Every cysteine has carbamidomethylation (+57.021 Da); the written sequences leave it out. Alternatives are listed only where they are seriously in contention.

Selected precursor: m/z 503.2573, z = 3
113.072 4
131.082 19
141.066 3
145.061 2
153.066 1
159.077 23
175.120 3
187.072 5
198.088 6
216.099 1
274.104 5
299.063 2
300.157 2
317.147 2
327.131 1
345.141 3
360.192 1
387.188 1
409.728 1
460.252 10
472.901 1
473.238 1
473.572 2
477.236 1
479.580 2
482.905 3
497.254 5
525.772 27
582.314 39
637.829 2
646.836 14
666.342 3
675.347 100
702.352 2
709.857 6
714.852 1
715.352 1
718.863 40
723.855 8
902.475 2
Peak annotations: 131.08 a2, 141.07 b2-H2O, 145.06 SG internal, 159.08 b2, 175.12 y1, 187.07 GE internal, 198.09 b3-H2O, 216.10 b3, 274.10 SGE internal, 300.16 GEL internal, 317.15 a4, 327.13 b4-H2O, 345.14 b4, 360.19 y5++, 387.19 SGEL internal, 409.73 y6++, 460.25 y7++, 479.58 y12+++, 497.25 parent-H2O+++, 525.77 y8++, 582.31 y9++, 637.83 y10-H2O++, 646.84 y10++, 666.34 y11-H2O++, 675.35 y11++, 702.35 y5-NH3, 709.86 y12-H2O++, 718.86 y12++, 902.48 y7-NH3
Putative peptide: ASGELMTVARWMR 99%
PTMs: none
Elemental formula: C64H106N20O18S2
Precursor error: +4.3 ppm
Bonds covered: 9 of 12
Protein: Glutamate--cysteine ligase catalytic subunit (GCLC, P48506)
Organism: Homo sapiens
Order not fixed by the main ion series: A9-M12

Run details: The sample was taken from Homo sapiens. Digest: trypsin. Fragmentation by HCD.